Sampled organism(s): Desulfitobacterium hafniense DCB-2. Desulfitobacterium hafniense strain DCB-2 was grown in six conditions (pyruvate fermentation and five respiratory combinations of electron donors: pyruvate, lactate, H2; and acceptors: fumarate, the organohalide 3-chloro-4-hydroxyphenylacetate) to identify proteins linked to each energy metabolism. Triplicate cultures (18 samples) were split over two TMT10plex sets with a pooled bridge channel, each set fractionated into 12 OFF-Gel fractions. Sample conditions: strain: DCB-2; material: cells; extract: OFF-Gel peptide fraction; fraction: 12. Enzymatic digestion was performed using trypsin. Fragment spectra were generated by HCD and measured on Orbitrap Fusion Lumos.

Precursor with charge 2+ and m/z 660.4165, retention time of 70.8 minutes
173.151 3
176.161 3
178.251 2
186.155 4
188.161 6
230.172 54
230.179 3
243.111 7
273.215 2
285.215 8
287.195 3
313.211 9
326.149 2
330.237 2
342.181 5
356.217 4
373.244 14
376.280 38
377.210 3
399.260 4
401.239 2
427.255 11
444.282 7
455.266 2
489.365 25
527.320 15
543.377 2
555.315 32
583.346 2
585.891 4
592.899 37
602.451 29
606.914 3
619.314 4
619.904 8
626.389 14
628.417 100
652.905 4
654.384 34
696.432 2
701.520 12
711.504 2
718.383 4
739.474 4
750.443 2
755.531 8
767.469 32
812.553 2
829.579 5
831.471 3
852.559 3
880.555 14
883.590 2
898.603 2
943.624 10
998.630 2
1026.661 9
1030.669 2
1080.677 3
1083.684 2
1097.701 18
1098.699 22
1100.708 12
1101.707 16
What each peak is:
376.28,y1 +K(tmt)
489.37,y2 +I
602.45,y3 +L
701.52,y4 +V
829.58,y5 +Q
943.62,y6 +N
377.21,b1 +(tmt)-M(ox)
619.31,b3 +NQ
718.38,b4 +V
831.47,b5 +L
812.55,y5-NH3
427.26,b2-CH4SO
555.32,b3-CH4SO
654.38,b4-CH4SO
767.47,b5-CH4SO
880.56,b6-CH4SO
628.42,precursor-CH4SO++
230.17,tag ion
Top candidate: (tmt)-M(ox)NQVLIK(tmt)
Match confidence: confident
Calculated monoisotopic mass: 1318.8048 Da
Precursor error: +10.3 ppm
Bond coverage: 6 of 6
Protein: ABC transporter related (Dhaf_2557, B8FV75)
Location: 1-7
Order taken from the database: none